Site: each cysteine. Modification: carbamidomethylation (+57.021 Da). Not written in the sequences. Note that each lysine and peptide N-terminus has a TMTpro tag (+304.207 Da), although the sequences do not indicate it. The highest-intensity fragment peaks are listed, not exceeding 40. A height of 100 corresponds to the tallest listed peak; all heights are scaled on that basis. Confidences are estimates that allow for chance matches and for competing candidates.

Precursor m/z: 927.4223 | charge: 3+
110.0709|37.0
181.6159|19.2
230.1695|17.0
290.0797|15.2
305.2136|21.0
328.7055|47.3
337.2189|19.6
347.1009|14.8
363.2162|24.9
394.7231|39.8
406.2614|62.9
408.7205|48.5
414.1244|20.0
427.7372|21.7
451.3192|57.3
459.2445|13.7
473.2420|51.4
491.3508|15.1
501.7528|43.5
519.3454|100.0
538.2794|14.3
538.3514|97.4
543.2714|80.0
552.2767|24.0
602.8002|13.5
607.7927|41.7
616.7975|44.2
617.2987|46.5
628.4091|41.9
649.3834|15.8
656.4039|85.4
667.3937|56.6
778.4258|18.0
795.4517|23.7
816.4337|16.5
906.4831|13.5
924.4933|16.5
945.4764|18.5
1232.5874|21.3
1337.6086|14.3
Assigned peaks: 451.3192 = y1, 538.3514 = y2, 667.3937 = y3, 795.4517 = y4, 924.4933 = y5, 406.2614 = b1, 519.3454 = b2, 656.4039 = b3, 328.7055 = b3(2+), 816.4337 = b4, 408.7205 = b4(2+), 945.4764 = b5, 473.2420 = b5(2+), 501.7528 = b6(2+), 552.2767 = b7(2+), 1232.5874 = b8, 616.7975 = b8(2+), 649.3834 = y3-18, 778.4258 = y4-17, 906.4831 = y5-18, 1337.6086 = y9-98, 543.2714 = b7-18(2+), 607.7927 = b8-18(2+), 491.3508 = a2, 628.4091 = a3, 290.0797 = internal CE, 347.1009 = internal CEG, 110.0709 = imm. H, 305.2136 = intact tag, 617.2987 = b8(2+) isotope
Rank 1: TLHCEGTEINS[Phospho]DDEQESK
ID confidence: secure, 98%
Theoretical neutral mass: 2779.2505 Da | Intensity explained: 85% | Bonds covered: 13 of 17 | Protein match: Condensin complex subunit 3 (NCAPG, Q9BPX3) | Observed mass: 2779.245 Da | Order taken from the database: I9-D13

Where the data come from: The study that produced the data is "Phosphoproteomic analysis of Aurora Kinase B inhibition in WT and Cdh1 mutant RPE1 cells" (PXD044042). The sample was obtained from Homo sapiens. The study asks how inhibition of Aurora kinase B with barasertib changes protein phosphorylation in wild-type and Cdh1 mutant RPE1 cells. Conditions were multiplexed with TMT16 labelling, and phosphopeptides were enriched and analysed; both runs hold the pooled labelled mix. Conditions of this sample: strain: RPE1; material: cells; tmt mix: wild type and Cdh1 mutant, barasertib and untreated. The peptides result from digestion with trypsin. Acquired on Orbitrap Eclipse with HCD.